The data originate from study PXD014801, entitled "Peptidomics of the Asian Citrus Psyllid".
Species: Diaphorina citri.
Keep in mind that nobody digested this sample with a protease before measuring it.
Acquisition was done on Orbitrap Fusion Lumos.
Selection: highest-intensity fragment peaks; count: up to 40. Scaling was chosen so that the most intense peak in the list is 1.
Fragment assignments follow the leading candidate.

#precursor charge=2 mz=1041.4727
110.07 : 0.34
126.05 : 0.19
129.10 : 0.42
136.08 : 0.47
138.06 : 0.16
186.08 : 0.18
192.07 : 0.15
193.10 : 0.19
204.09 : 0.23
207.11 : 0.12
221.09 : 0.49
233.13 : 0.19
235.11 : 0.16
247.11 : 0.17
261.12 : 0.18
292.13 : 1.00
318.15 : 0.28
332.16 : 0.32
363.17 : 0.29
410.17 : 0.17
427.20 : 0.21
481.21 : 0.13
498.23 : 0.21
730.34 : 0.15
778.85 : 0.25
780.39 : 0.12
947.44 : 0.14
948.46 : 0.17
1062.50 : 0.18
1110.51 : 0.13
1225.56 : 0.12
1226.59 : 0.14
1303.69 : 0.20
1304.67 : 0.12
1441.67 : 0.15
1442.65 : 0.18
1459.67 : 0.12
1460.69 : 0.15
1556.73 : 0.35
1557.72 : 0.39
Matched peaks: immonium H 110.07, immonium Y 136.08, a2 193.10, b2 221.09, int. PY-CO 233.13, int. PY 261.12, b3 292.13, int. YAP 332.16, y13 2+ 730.34, y14 2+ 778.85, y8 948.46, y10 1062.50, y11 1225.56, y13-H2O 1441.67, y13-NH3 1442.65, y13 1459.67, y14 1556.73, y14 isotope 1557.72
Possible peptides:
- GYAYAPYAYGGPKYYGSHP, probability 0.90
Calculated mass: 2080.9319 Da | Share of listed intensity explained: 56% | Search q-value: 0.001 | Protein: Cuticle protein 12.5-like (LOC103520723, A0A3Q0JK44) | Residues: 141-159 | Species: Diaphorina citri | Stretches of unproven order: G1-Y2, Y4-A5, Y7-A8, P12-P19